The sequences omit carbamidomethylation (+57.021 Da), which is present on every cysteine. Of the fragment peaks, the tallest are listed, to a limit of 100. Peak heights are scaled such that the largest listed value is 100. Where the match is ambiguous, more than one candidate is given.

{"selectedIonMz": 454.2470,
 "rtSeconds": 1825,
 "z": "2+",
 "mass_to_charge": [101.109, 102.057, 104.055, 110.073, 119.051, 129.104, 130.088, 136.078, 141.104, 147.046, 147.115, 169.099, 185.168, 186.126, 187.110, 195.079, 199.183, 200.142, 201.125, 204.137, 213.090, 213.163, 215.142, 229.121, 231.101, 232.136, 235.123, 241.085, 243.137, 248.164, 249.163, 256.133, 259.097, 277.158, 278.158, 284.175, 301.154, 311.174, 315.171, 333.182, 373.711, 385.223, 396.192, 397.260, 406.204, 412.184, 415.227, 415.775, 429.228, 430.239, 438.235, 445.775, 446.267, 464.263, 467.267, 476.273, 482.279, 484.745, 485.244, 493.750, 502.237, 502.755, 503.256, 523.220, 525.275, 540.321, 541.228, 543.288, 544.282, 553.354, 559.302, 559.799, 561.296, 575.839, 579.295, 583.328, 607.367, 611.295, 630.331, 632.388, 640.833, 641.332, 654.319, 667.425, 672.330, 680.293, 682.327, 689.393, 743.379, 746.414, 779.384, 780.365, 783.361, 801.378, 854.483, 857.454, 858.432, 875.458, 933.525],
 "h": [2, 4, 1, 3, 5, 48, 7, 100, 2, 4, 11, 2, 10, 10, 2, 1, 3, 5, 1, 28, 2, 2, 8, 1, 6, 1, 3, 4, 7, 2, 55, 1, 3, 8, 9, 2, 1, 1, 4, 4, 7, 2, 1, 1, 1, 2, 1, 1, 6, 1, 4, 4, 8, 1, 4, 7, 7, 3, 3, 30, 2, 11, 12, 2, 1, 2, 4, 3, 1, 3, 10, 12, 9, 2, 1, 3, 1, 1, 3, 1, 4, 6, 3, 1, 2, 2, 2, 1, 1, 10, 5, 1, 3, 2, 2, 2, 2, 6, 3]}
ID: KPAFADMK (prob. 90%)
PTMs: none; Elemental formula: C41H66N10O11S; Monoisotopic mass: 906.4633 Da; Error: +17.7 ppm; Intensity explained: 15%; Source protein: Pyruvate:ferredoxin (Flavodoxin) oxidoreductase (nifJ, A0AAW9JV02); Organism: Carnobacterium maltaromaticum; Order not shown by the fragments: F4-D6
Ions assigned:
101.11: a1
104.06: imm. M
129.10: y1-18
130.09: y1-17
147.12: y1
278.16: y2
611.30: y5
630.33: b6
682.33: y6
779.38: y7

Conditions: Digestion enzyme: trypsin. The instrument was Q Exactive HF-X, and the fragmentation method was HCD.